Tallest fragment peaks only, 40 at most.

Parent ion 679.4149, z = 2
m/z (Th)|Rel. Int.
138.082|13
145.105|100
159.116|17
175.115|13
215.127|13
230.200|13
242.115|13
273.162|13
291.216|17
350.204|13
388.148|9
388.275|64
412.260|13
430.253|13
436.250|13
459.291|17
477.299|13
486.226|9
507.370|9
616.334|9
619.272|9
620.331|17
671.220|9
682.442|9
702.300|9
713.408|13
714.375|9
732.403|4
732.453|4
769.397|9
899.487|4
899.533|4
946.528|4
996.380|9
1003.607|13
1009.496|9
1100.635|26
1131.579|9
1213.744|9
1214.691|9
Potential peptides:
1) (+144.10)-IPGSISSLAPK(+144.10): confident
Modified residues: an iTRAQ 4-plex tag on the N-terminus and an iTRAQ 4-plex tag on K11; Formula: C56[13C]6H108N14[15N]2O17; Calculated monoisotopic mass: 1356.8220 Da; Precursor mass error: -5.0 ppm; Explained intensity: 28%; Neutral mass: 1356.815 Da
Labelled peaks:
  230.200 a1
  242.115 internal PGS
  291.216 y1
  388.275 y2
  412.260 b3
  899.533 b8
  1003.607 y9
  1100.635 y10

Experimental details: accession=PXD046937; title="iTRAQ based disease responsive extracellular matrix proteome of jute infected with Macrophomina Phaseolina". Biological source: Corchorus olitorius. Proteins were cut into peptides with trypsin. The instrument in this experiment was TripleTOF 6600.